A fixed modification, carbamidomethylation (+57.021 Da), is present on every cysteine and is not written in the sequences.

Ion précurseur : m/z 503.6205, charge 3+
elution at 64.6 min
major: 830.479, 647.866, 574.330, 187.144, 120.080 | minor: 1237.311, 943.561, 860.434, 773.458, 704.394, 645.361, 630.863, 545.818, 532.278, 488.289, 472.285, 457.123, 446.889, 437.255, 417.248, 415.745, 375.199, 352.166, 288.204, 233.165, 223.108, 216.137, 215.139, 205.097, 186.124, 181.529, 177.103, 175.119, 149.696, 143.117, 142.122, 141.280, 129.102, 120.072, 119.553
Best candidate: TLFGFLGKIDELR (high)
Elemental formula: C71H113N17O19
Calculated monoisotopic mass: 1507.8399 Da
Source protein: Serine/arginine-rich splicing factor 11 (SRSF11, Q05519)
Protein positions: 51-63
Residues the ladder does not order: T1-L2
Peak labels:
* 120.080 = imm(F)
* 175.119 = y1
* 177.103 = int FG-28
* 186.124 = int GK
* 187.144 = a2
* 205.097 = int FG
* 215.139 = b2
* 288.204 = y2
* 352.166 = int FGF
* 415.745 = y7(2+)
* 417.248 = y3
* 472.285 = y8(2+)
* 532.278 = y4
* 545.818 = y9(2+)
* 574.330 = y10(2+)
* 645.361 = y5
* 647.866 = y11(2+)
* 773.458 = y6
* 830.479 = y7
* 943.561 = y8

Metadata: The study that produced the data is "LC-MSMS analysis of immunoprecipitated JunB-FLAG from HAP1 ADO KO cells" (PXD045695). Species: Homo sapiens. The study asks whether N-terminal cysteine proteins are acetylated by NatA or oxidised by the oxygen-sensing enzyme ADO. Here, FLAG-tagged JunB was immunoprecipitated from ADO knockout HAP1 cells treated with control siRNA or siRNA against NAA10 or NAA20, with two biological replicates each. The JunB N-terminal acetylation status was then determined by LC-MS/MS. Conditions of this sample: strain: HAP1; material: cells; genotype: ADO knockout, transfected with JUNB-FLAG plasmid; health: chronic myelogenous leukemia derived cell line; treatment: non-targeting control siRNA; dose: 25 nM siRNA; medium: IMDM; extract: JUNB-FLAG immunoprecipitation (Flag-Trap), Arg-C digest. Acquired on Orbitrap Eclipse with HCD.